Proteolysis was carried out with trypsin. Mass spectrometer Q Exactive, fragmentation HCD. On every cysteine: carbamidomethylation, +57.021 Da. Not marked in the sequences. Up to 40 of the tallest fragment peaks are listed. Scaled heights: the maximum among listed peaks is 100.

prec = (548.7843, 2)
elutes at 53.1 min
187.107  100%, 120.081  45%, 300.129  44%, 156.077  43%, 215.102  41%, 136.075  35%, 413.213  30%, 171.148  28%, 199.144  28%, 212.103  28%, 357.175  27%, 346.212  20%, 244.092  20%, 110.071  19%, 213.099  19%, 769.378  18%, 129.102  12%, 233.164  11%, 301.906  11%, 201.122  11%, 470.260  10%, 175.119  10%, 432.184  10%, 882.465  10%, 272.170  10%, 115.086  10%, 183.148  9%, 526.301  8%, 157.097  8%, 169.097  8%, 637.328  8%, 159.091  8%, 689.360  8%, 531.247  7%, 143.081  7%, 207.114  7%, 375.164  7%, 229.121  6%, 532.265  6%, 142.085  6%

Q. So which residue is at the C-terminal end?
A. Histidine (H)

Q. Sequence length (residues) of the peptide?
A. The peptide has 10 residues.

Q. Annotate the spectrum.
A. 156.077: y1+ | 213.099: y2+ | 300.129: y3+ | 413.213: y4+ | 526.301: y5+ | 769.378: y7+ | 882.465: y8+ | 215.102: b2+ | 637.328: y6-NH3+ | 187.107: a2+ | 201.122: int. IS | 244.092: int. DQ | 357.175: int. IDQ | 470.260: int. IDQI | 110.071: imm. H

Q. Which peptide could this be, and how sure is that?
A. DVIDQIISGH - near certain

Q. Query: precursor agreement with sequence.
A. m/z calculated: 548.7853. Resulting error: -1.8 ppm.